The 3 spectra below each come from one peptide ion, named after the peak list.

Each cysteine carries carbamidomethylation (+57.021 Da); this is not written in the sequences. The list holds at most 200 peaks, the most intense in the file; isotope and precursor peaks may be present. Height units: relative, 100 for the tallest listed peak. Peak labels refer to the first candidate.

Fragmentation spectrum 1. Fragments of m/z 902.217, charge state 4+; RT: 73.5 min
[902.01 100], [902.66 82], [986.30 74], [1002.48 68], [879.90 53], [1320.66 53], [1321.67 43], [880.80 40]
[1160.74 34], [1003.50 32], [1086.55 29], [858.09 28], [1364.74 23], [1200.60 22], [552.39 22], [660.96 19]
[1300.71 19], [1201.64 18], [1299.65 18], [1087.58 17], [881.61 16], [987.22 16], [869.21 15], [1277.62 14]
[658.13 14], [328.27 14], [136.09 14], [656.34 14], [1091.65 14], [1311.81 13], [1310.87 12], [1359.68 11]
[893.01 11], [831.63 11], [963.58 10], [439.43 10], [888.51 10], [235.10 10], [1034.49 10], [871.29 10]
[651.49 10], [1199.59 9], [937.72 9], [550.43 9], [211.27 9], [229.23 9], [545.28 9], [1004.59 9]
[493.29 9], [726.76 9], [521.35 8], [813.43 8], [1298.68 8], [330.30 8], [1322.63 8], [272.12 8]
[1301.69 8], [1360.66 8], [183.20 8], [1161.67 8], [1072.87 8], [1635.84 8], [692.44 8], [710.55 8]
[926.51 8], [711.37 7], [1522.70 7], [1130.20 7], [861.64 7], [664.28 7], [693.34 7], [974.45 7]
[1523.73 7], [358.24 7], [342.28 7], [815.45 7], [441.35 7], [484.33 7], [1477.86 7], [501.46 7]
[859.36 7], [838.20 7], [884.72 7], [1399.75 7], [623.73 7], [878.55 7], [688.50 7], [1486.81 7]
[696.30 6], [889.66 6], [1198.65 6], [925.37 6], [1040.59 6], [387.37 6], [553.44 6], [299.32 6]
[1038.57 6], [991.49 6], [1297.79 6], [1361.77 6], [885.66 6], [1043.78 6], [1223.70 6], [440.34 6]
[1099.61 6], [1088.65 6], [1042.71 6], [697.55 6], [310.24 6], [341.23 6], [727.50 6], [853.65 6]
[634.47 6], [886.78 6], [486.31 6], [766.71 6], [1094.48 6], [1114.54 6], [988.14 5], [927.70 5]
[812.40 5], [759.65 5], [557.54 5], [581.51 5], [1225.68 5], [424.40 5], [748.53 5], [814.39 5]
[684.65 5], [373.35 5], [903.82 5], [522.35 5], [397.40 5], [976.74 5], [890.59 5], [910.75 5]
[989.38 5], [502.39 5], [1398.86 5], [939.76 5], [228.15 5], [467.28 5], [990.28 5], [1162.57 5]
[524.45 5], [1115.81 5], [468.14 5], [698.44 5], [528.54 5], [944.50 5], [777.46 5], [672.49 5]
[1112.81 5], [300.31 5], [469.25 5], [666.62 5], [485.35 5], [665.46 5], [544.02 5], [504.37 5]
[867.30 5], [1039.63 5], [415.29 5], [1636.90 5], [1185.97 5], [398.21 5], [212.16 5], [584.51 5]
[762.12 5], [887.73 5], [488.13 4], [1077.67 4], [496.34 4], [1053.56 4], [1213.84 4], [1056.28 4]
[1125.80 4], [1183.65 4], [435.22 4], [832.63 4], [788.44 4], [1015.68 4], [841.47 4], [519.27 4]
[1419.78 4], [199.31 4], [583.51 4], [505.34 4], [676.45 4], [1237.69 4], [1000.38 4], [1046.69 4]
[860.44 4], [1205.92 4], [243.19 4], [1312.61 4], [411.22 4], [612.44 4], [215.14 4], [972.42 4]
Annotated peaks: 688.50 is y(6); 1086.55 is y(10); 1223.70 is y(11); 1320.66 is y(12); 660.96 is y(12)^2; 1419.78 is y(13); 710.55 is y(13)^2; 831.63 is y(15)^2; 937.72 is y(17)^2; 986.30 is y(18)^2; 1042.71 is y(19)^2; 272.12 is b(2); 484.33 is b(4); 692.44 is b(6); 888.51 is b(8); 1002.48 is b(9); 1099.61 is b(10); 550.43 is b(10)^2; 1522.70 is b(13); 1635.84 is b(14); 1364.74 is b(24)-18^2; 1359.68 is b(12) or y(24)^2; 136.09 is Y immonium; 889.66 is b(8) 13C; 1003.50 is b(9) 13C; 1087.58 is y(10) 13C; 1321.67 is y(12) 13C; 1523.73 is b(13) 13C; 1636.90 is b(14) 13C
Putative peptide: [Gln->pyro-Glu]-QCIVAHPVNPPYYIPLVELVPHPETAPTTVDR
Conf.: very high, 99%
Modifications: cyclisation to pyroglutamate on the N-terminus
Formula: C166H253N41O47S
Theoretical neutral mass: 3604.8388 Da
Intensity explained: 26%

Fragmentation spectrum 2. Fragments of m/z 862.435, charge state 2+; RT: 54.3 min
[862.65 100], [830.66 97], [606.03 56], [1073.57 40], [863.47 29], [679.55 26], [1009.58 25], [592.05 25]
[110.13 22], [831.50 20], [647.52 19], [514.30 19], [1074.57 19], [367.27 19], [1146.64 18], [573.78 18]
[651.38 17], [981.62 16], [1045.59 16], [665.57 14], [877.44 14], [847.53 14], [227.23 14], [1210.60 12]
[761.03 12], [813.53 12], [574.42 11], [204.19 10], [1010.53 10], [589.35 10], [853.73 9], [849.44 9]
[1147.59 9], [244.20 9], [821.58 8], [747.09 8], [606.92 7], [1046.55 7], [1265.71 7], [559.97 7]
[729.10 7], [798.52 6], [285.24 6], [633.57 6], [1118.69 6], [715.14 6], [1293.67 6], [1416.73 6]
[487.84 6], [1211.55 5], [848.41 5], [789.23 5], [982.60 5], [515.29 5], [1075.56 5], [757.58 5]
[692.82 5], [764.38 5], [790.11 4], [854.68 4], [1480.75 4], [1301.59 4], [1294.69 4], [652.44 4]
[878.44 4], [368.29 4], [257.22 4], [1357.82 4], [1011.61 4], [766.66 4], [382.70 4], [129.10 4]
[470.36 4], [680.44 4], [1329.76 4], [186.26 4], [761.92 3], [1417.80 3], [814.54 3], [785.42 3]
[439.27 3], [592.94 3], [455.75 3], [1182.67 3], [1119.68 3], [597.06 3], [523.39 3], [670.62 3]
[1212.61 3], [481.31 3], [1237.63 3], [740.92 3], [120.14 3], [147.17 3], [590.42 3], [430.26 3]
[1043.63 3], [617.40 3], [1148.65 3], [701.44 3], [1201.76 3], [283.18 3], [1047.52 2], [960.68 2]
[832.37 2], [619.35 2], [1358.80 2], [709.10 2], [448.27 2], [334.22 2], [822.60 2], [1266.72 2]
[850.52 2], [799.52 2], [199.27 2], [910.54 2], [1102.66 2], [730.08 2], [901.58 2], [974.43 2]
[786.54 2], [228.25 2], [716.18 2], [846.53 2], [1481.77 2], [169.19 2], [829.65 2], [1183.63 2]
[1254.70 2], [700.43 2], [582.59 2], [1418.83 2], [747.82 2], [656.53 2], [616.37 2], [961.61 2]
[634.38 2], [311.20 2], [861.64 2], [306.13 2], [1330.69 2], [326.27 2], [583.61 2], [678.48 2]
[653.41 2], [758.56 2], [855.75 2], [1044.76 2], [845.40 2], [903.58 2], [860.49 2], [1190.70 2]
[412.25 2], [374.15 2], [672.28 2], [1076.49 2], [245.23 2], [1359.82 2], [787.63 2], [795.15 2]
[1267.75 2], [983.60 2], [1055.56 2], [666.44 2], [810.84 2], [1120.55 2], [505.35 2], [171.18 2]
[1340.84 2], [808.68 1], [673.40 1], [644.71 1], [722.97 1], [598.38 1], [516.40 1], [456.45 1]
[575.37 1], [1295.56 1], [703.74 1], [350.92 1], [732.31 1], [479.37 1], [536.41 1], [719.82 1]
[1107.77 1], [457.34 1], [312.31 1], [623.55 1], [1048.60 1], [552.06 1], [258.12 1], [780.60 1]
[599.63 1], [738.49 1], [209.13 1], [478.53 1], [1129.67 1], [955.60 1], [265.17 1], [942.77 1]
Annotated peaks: 147.17 is y(1); 204.19 is y(2); 367.27 is y(3); 514.30 is y(4); 651.38 is y(5); 847.53 is y(7); 1254.70 is y(10); 1480.75 is y(12); 244.20 is b(2); 470.36 is b(4); 617.40 is b(5); 764.38 is b(6); 877.44 is b(7); 974.43 is b(8); 1073.57 is b(9); 1210.60 is b(10); 606.03 is b(10)^2; 1357.82 is b(11); 679.55 is b(11)^2; 761.03 is b(12)^2; 129.10 is y(1)-18; 1237.63 is y(10)-17; 227.23 is b(2)-17; 589.35 is a(5); 849.44 is a(7); 1045.59 is a(9); 1182.67 is a(10); 853.73 is prec-18^2; 110.13 is H immonium; 120.14 is F immonium; 368.29 is y(3) 13C; 515.29 is y(4) 13C; 652.44 is y(5) 13C; 848.41 is y(7) 13C; 878.44 is b(7) 13C; 1074.57 is b(9) 13C; 1211.55 is b(10) 13C; 1358.80 is b(11) 13C; 1481.77 is y(12) 13C
Putative peptide: SRPEFM[Oxidation]LPVHFYGK
Conf.: very high, 99%
Modifications: oxidation on M6
Formula: C81H118N20O20S
Theoretical neutral mass: 1722.8552 Da
Intensity explained: 34%

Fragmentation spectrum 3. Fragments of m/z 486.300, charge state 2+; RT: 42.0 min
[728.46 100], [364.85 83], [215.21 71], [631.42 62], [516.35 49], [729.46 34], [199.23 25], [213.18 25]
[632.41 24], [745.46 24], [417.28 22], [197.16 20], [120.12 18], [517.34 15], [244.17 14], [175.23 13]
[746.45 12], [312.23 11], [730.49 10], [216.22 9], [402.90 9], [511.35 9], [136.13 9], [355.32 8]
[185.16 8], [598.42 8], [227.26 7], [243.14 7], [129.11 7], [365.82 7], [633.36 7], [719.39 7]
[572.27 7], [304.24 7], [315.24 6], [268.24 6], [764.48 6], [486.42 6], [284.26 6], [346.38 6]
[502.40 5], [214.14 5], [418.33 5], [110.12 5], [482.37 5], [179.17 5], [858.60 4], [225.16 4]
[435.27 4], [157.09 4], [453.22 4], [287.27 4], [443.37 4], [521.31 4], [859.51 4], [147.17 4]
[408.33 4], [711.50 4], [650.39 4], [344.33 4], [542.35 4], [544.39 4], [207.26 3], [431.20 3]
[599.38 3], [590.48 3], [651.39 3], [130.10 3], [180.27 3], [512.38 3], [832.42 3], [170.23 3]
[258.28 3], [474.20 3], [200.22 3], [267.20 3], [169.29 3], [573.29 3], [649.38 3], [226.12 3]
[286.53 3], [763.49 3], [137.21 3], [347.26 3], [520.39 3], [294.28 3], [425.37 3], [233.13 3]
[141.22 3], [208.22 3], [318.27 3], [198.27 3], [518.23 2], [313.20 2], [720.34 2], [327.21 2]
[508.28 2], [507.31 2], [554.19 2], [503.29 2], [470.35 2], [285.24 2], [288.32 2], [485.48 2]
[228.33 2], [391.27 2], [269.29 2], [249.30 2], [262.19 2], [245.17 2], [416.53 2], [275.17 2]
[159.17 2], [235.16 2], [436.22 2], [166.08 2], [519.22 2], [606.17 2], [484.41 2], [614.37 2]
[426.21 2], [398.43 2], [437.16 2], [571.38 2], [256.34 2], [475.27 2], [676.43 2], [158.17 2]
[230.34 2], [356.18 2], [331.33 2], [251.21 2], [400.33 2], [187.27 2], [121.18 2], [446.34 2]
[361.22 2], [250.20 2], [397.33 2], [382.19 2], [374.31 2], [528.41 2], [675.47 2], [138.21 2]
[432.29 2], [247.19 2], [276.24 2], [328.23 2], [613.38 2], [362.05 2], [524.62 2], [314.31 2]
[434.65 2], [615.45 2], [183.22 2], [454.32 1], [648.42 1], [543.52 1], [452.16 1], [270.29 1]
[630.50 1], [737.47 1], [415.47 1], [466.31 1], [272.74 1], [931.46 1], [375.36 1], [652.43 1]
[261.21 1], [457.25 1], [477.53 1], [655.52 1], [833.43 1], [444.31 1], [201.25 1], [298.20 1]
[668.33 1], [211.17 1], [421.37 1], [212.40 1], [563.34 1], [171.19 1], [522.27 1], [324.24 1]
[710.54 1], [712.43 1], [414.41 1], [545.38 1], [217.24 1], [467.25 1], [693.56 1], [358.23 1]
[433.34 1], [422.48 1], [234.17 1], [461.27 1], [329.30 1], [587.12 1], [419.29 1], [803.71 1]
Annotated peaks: 147.17 is y(1); 244.17 is y(2); 315.24 is y(3); 511.35 is y(5); 598.42 is y(6); 745.46 is y(7); 858.60 is y(8); 728.46 is b(7); 443.37 is b(4)-18; 199.23 is a(2); 120.12 is F immonium; 444.31 is b(4)-18 13C; 512.38 is y(5) 13C; 599.38 is y(6) 13C; 729.46 is b(7) 13C; 746.45 is y(7) 13C
Putative peptide: IIFSPVAPK
Conf.: high, 95%
Modifications: none
Formula: C48H78N10O11
Theoretical neutral mass: 970.5852 Da
Intensity explained: 24%

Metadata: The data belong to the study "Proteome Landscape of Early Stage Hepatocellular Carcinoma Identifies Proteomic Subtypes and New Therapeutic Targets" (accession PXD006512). Organism of origin: Homo sapiens. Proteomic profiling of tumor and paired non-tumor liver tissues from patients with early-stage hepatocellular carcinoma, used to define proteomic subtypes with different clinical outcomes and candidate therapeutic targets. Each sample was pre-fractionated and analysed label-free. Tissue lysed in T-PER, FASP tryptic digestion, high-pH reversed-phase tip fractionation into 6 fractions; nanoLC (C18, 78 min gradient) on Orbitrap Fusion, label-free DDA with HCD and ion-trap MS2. Proteins were digested with trypsin. Precursors were fragmented using HCD; instrument: Orbitrap Fusion. MS2 resolution: low (0.5 m/z tolerance).